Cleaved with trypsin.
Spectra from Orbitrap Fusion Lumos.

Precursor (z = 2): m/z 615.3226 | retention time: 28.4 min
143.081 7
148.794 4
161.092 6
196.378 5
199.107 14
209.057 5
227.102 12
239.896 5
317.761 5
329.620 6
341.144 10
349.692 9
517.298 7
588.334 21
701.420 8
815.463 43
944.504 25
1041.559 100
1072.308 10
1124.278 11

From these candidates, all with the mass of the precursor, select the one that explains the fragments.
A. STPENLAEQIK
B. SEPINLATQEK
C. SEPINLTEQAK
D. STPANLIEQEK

Best fit: A

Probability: 0.99
Ion assignments: 161.092 = a2, 199.107 = int(TP), 227.102 = int(PE), 341.144 = int(PEN), 517.298 = y4, 588.334 = y5, 701.420 = y6, 815.463 = y7, 944.504 = y8, 1041.559 = y9